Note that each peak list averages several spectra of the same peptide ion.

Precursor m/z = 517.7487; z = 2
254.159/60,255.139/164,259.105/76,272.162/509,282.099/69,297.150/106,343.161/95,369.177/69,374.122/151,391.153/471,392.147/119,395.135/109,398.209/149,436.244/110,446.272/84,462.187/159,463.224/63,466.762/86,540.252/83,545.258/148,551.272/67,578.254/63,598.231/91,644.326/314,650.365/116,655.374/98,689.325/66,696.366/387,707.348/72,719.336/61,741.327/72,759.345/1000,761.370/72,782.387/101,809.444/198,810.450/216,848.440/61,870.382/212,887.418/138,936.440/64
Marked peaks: y(2) (272.162), y(5) (545.258), y(6) (644.326), y(7) (759.345), y(8) (887.418), b(3) (391.153), y(2)-H2O (254.159), y(2)-NH3 (255.139), y(3)-H2O (369.177), y(7)-H2O (741.327), y(8)-NH3 (870.382), b(2)-NH3 (259.105), b(3)-NH3 (374.122)
Rank 1: FQDVSADPR
Certainty: 99%
PTMs: none | Calculated monoisotopic mass: 1033.4829 Da | Matched intensity: 53% | Backbone bonds with an ion: 5 of 8 | Order not shown by the fragments: S5-D7, P8-R9

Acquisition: The material is from Zea mays. MS/MS fragmentation: CID.